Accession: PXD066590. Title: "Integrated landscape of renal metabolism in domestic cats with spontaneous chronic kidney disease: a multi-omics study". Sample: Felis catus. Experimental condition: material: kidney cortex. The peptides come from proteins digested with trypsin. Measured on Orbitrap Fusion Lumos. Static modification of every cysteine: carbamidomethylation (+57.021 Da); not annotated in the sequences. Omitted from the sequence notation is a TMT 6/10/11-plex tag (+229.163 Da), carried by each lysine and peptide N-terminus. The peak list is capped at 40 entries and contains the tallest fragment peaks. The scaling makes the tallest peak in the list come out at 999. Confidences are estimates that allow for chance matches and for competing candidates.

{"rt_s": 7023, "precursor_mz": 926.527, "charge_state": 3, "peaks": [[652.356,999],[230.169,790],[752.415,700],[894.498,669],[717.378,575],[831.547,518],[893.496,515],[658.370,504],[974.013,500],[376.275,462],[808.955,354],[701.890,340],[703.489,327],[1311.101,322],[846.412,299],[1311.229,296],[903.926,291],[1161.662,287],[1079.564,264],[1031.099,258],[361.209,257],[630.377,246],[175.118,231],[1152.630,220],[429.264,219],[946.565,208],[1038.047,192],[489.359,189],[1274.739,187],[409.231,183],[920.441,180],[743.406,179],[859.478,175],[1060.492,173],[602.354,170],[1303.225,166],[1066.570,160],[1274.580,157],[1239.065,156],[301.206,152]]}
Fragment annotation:
y1 376.275
y2 489.359
y4 703.489
y6 831.547
y9 1161.662
y10 1274.739
y16^2+ 1031.099
y18^2+ 1152.630
b1 361.209
b3 602.354
b4 717.378
b8^2+ 652.356
b9^2+ 701.890
b10^2+ 752.415
b11^2+ 808.955
b12^2+ 859.478
b14^2+ 974.013
b16^2+ 1038.047
b10-H2O^2+ 743.406
b17-H2O^2+ 1079.564
internal-QDGK 658.370
cleaved tag 230.169
Top hit: MIQDGKGDVTITNDGATILK
Reliability: 0.99
Molecular formula: C112[13C]12H212N27[15N]3O38S
Explained intensity: 65%
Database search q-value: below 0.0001
Taxon: Felis catus
Order not fixed by the main ion series: G5-D8, N13-D14, G15-A16, T17-I18